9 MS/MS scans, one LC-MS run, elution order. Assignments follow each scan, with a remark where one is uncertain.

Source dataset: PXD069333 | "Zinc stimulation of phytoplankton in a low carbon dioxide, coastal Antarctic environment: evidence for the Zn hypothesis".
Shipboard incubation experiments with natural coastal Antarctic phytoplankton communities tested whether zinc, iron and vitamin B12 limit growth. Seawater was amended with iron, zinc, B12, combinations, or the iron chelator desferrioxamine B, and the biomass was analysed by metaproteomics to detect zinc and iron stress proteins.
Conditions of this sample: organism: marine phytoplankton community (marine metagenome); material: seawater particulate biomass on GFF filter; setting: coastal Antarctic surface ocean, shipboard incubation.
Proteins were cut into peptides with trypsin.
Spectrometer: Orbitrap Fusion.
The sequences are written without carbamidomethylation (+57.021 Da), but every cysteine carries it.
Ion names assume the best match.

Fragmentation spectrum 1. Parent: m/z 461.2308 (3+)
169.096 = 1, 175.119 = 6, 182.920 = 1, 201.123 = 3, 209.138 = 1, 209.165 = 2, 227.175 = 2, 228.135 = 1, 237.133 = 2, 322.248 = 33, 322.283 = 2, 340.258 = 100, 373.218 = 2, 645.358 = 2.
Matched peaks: none made
Assignment: not identified

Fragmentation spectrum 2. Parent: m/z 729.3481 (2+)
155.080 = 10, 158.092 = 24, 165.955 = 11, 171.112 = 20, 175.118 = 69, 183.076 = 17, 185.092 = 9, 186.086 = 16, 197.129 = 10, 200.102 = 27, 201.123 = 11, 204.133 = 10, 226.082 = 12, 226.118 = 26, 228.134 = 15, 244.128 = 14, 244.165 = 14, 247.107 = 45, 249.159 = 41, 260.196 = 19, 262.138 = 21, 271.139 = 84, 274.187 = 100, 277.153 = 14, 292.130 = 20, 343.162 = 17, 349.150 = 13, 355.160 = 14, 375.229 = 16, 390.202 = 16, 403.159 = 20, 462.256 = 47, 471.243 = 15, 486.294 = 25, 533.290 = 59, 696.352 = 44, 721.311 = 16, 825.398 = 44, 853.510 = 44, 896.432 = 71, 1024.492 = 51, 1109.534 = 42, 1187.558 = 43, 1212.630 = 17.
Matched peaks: none made
Assignment: unknown

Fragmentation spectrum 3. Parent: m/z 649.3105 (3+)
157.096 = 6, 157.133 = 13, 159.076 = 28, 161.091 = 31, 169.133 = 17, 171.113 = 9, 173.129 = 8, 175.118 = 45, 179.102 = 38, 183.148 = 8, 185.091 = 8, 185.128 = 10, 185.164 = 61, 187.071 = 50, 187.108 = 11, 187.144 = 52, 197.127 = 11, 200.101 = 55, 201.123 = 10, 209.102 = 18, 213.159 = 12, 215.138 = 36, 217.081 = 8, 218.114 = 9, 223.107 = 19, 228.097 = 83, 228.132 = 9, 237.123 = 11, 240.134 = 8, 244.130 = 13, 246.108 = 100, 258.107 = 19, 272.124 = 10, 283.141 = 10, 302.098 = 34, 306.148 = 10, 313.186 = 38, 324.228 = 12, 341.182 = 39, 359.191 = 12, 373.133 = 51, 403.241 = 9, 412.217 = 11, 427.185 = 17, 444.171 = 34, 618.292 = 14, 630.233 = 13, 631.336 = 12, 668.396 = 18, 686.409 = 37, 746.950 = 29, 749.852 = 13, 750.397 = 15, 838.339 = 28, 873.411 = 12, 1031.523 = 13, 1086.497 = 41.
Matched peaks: none made
Assignment: unknown

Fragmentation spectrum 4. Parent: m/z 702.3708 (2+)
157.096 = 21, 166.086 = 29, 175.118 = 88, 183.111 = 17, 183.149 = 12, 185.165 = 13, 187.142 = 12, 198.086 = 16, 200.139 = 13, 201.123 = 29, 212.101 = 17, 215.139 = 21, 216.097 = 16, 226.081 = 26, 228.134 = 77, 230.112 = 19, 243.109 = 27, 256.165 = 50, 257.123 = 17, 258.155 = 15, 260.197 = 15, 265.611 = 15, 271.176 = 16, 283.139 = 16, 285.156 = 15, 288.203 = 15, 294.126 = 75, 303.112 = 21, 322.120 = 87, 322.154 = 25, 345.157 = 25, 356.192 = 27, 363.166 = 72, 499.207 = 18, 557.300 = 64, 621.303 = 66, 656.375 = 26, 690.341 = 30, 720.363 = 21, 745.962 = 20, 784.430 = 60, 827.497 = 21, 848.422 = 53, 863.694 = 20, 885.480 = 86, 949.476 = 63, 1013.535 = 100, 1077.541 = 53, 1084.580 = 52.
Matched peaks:
m/z 175.118: y1 +R
m/z 322.154: y2 +M[Oxidation]
m/z 621.303: y5 +GIE
m/z 720.363: y6 +V
m/z 848.422: y8 +GA
m/z 949.476: y9 +T
m/z 1077.541: y11 +GA
m/z 157.096: b2 +VG
m/z 256.165: b3 +V
m/z 258.155: y2-CH4SO
m/z 557.300: y5-CH4SO
m/z 656.375: y6-CH4SO
m/z 784.430: y8-CH4SO
m/z 885.480: y9-CH4SO
m/z 1013.535: y11-CH4SO
m/z 212.101: internal GAT-H2O
m/z 228.134: internal GVA
m/z 230.112: internal GAT
m/z 285.156: internal GVAG
Assignment: VGVAGATGAVGIEM[Oxidation]R - 95%
Chemical formula: C58H102N18O20S; Precursor error: +2.3 ppm; Matched intensity: 54%; Bonds covered: 9 of 14; Order not fixed by the main ion series: V1-G2, G5-A6, G8-A9, G11-E13

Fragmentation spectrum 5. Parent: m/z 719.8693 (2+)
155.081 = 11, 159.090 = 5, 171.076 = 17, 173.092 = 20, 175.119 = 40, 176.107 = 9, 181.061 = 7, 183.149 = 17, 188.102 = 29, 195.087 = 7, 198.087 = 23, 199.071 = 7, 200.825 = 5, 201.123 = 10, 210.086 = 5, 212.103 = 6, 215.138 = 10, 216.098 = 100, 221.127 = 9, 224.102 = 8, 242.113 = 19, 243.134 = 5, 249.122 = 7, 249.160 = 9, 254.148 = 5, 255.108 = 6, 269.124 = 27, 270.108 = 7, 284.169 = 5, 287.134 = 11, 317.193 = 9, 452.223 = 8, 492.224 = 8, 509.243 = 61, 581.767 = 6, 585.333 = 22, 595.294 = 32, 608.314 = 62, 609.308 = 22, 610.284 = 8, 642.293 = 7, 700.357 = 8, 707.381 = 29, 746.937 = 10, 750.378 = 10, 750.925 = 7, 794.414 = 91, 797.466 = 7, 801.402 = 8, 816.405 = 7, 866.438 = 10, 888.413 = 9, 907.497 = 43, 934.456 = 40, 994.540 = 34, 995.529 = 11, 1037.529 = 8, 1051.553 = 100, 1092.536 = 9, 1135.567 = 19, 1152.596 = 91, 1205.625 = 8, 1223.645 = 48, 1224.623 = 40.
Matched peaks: none made
Assignment: unassigned

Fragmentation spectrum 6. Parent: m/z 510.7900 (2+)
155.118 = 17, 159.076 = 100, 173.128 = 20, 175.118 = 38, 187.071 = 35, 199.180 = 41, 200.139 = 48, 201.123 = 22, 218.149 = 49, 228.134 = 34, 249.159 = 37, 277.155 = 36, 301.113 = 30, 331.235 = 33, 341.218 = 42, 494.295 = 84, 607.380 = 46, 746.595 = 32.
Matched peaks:
m/z 218.149: y2 +AK
m/z 331.235: y3 +L
m/z 494.295: y4 +Y
m/z 607.380: y5 +L
m/z 187.071: b2 +GE
m/z 301.113: b3 +N
m/z 200.139: y2-H2O
m/z 201.123: y2-NH3
m/z 159.076: a2
m/z 228.134: internal NL
m/z 249.159: internal LY-CO
m/z 277.155: internal LY
m/z 341.218: internal NLL
Assignment: GENLLYLAK - 95%
Chemical formula: C47H77N11O14; Precursor error: +0.3 ppm; Matched intensity: 80%; Bonds covered: 6 of 8; Order not fixed by the main ion series: G1-E2, A8-K9

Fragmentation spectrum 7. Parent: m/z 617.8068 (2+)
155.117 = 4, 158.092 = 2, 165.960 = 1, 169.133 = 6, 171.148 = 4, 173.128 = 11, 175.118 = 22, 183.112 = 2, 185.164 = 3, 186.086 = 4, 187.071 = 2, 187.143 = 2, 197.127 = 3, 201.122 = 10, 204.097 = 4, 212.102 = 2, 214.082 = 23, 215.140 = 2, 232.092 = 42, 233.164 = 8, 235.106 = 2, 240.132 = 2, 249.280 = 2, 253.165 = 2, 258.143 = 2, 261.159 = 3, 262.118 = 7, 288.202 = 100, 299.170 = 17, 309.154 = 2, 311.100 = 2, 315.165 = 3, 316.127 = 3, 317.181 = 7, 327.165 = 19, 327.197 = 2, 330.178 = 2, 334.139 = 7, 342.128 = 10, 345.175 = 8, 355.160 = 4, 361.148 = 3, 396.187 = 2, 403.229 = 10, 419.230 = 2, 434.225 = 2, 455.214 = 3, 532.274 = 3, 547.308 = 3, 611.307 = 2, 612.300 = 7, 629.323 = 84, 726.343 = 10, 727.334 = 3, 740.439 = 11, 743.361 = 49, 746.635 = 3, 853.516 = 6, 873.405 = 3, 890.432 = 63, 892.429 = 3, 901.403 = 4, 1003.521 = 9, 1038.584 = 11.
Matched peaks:
m/z 175.118: y1 +R
m/z 288.202: y2 +L
m/z 403.229: y3 +D
m/z 532.274: y4 +E
m/z 890.432: y7 +QVM
m/z 201.122: b2 +VT
m/z 258.143: b3 +G
m/z 345.175: b4 +S
m/z 158.092: y1-NH3
m/z 873.405: y7-NH3
m/z 183.112: b2-H2O
m/z 240.132: b3-H2O
m/z 327.165: b4-H2O
m/z 173.128: a2
m/z 317.181: a4
m/z 315.165: internal SQV
Assignment: VTGSQVMEDLR - 90%
Chemical formula: C50H87N15O19S; Precursor error: -2.7 ppm; Matched intensity: 41%; Bonds covered: 7 of 10; Order not fixed by the main ion series: V1-T2, Q5-M7

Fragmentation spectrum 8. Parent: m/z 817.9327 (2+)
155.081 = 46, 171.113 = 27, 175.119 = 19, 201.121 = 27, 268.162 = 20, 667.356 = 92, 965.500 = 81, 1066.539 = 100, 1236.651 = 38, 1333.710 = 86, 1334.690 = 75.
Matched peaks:
m/z 175.119: y1 +R
m/z 965.500: y8
m/z 1066.539: y9 +T
m/z 1236.651: y11 +GL
m/z 1333.710: y12 +P
m/z 667.356: y12²⁺
m/z 171.113: b2 +GL
m/z 155.081: internal PG
m/z 201.121: internal IS
Assignment: GLMPGLTFSNELISR - 90%
Chemical formula: C72H119N19O22S; Precursor error: +0.7 ppm; Matched intensity: 84%; Bonds covered: 6 of 14; Order not fixed by the main ion series: G1-L2, G5-L6, F8-S14

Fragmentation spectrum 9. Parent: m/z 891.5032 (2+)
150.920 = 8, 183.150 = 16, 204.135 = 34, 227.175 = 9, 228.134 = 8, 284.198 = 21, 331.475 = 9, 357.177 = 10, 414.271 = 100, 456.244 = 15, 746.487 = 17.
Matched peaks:
m/z 204.135: y2 +GK
m/z 414.271: y4 +PI
m/z 227.175: b2 +IL
m/z 284.198: b3 +G
m/z 228.134: internal GLG
m/z 357.177: internal GDLA
Assignment: ILGLGDLAAWGMGIPIGK - 60%